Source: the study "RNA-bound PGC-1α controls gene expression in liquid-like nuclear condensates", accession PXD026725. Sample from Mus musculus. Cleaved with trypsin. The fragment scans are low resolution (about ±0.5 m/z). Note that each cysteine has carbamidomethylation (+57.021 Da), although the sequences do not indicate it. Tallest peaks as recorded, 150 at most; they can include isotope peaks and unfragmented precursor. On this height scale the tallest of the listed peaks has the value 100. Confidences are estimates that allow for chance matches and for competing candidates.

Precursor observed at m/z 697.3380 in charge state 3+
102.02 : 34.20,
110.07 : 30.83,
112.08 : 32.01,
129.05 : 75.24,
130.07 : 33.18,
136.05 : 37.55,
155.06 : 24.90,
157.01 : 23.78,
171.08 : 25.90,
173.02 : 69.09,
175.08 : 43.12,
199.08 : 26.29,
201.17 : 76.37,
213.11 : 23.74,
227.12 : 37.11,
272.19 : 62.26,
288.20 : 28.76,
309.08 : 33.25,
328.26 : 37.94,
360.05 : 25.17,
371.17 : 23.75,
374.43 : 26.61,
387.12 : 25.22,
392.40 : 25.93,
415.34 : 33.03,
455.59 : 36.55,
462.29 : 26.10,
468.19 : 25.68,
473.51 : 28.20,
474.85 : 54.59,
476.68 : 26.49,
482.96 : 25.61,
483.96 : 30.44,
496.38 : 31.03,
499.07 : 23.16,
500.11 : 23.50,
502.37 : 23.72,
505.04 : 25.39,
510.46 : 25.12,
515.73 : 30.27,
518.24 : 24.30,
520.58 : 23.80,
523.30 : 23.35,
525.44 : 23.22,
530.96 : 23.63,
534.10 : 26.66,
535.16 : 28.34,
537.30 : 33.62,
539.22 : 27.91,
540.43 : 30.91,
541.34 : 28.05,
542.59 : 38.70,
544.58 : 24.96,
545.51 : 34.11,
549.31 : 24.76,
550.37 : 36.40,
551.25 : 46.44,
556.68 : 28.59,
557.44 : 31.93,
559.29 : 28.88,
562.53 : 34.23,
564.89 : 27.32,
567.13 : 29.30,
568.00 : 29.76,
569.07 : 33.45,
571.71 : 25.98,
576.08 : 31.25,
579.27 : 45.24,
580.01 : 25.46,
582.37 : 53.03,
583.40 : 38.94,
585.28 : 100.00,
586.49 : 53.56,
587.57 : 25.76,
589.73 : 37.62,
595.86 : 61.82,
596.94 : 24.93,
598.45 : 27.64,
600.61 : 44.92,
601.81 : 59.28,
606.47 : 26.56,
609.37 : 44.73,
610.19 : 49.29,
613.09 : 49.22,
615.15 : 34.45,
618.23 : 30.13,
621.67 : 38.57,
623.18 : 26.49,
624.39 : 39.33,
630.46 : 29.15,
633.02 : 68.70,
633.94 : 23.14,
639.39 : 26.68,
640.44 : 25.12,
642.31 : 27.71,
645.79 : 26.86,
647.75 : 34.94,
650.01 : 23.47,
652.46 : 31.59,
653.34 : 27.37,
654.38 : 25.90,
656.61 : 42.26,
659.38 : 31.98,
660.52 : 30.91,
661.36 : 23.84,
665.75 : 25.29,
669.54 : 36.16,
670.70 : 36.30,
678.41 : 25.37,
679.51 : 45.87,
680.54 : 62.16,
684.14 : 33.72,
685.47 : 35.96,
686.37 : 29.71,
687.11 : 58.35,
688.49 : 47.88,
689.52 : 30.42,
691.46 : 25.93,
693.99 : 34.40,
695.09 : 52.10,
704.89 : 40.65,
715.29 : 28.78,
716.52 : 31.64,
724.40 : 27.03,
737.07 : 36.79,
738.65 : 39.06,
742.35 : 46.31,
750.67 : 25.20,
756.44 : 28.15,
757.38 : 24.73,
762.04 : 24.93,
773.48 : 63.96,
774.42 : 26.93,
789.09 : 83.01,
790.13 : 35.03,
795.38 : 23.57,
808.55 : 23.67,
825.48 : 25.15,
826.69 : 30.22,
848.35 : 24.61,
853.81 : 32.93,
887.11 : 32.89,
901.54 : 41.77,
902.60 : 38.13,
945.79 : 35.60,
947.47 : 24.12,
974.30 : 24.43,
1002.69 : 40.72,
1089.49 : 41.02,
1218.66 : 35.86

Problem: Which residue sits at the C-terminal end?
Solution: R (arginine).

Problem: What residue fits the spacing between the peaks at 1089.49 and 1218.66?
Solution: The gap amounts to 129.17; the matching residue is glutamate (E) at residue mass 129.04.

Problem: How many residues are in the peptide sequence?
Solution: The peptide is 20 residues long.

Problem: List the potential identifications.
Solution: AESPETSAVESTQSTPQKGR
How sure: 0.99

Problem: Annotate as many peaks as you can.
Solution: y1 175.08 | b2 201.17 | b3 288.20 | y10++ 545.51 | y5 585.28 | y11++ 610.19 | y12++ or b13++ 659.38 | parent-H2O+++ 691.46 | y13++ 695.09 | y14++ 738.65 | y7 or b8 773.48 | y15++ 789.09 | y16++ 853.81 | y8 901.54 | y18++ 945.79 | y9 1002.69 | y10 1089.49 | y11 1218.66

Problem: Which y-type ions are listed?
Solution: y1, y5, y8, y9, y10, y11, y13, y14, y15, y16 and y18.

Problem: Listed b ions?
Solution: b2 and b3.

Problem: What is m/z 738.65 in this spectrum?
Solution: At m/z 738.65: y14++, corresponding to the last 14 residues (SAVESTQSTPQKGR), charge 2+.

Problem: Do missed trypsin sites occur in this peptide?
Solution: It contains 1, located after K18.